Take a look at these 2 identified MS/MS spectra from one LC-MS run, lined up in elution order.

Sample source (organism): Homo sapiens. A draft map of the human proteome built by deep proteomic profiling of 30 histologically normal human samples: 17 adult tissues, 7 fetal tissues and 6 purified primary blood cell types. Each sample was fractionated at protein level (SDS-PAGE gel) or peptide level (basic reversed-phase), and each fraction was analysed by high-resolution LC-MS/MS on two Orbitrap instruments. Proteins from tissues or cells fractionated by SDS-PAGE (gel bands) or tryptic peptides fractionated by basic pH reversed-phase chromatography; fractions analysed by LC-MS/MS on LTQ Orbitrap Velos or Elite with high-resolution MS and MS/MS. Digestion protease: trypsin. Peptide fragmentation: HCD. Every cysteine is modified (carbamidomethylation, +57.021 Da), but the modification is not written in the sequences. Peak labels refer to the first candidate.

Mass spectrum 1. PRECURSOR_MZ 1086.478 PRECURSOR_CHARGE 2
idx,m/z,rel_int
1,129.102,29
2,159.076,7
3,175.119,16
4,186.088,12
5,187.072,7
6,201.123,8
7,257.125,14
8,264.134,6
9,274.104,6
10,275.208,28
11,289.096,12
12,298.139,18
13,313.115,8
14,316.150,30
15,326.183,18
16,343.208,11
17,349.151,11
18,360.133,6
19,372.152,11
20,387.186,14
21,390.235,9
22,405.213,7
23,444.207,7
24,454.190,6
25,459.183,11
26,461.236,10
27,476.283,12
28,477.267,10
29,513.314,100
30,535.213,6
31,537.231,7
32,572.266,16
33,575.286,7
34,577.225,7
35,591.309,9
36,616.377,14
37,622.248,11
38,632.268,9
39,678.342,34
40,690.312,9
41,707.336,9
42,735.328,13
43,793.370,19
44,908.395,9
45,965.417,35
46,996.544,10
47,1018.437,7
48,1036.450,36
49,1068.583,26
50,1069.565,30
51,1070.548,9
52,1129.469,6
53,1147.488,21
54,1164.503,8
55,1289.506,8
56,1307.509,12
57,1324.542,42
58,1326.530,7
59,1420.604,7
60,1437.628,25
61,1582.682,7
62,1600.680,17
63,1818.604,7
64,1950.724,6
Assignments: {"y2": 275.208, "y3": 390.235, "y4": 477.267, "y5": 591.309, "y6": 678.342, "y7": 793.370, "y8": 908.395, "y9": 965.417, "y10": 1036.450, "y11": 1164.503, "y12": 1324.542, "y13": 1437.628, "y14": 1600.680, "b2": 201.123, "b3": 316.150, "b4": 387.186, "b5": 444.207, "b6": 572.266, "b7": 735.328, "y1-H2O": 129.102, "y10-H2O": 1018.437, "y11-NH3": 1147.488, "y12-NH3": 1307.509, "y13-NH3": 1420.604, "y14-H2O": 1582.682, "b3-H2O": 298.139, "a7": 707.336, "int DA-CO": 159.076, "int GQ": 186.088, "int DA": 187.072, "int AGQ": 257.125, "int SDA": 274.104, "int CQ": 289.096, "int GQY": 349.151, "int CQA": 360.133, "int DAGQ": 372.152, "int QYL": 405.213}
Best candidate: LSDAGQYLCQAGDDSNSN[Deamidated]KK [highly likely, 95%]
Mods: deamidation on N18 | Backbone bonds with an ion: 17 of 19 | Protein: Polymeric immunoglobulin receptor (PIGR, P01833)

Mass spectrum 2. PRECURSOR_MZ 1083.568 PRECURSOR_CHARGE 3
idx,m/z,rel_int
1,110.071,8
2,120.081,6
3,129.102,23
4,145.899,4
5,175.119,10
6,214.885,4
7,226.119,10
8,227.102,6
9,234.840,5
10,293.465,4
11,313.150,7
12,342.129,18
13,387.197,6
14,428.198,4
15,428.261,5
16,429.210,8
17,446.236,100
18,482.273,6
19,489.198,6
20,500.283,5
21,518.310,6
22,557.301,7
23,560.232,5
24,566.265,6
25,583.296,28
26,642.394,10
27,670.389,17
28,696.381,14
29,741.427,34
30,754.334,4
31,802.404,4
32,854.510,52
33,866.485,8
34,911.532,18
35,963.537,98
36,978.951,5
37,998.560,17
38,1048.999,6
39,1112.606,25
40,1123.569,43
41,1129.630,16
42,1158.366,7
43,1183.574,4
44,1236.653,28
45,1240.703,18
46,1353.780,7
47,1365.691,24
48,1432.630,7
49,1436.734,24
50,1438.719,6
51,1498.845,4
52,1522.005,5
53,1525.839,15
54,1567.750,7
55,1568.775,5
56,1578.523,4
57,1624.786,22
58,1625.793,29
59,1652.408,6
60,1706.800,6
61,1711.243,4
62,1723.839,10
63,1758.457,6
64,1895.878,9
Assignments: {"y1": 175.119, "y4": 446.236, "y5": 583.296, "y6": 696.381, "y8": 866.485, "y9": 963.537, "y9^2": 482.273, "y10": 1123.569, "y11": 1236.653, "y12": 1365.691, "y13": 1436.734, "y15": 1624.786, "b4": 428.261, "b5": 557.301, "b6": 670.389, "b7": 741.427, "b8": 854.510, "b9": 911.532, "b10": 998.560, "b11": 1112.606, "b12": 1240.703, "b13": 1353.780, "b15": 1525.839, "y4-NH3": 429.210, "y5-NH3": 566.265, "a6": 642.394, "int GSNK": 387.197, "int LCPG": 428.198, "int PGLLH": 518.310, "imm. H": 110.071, "y15 iso1": 1625.793}
Best candidate: ASLRELALGSNKLGDVGMAELCPGLLHPSSR [almost certain, 99%]
Mods: only the fixed ones | Backbone bonds with an ion: 22 of 30 | Protein: Ribonuclease inhibitor (RNH1, P13489)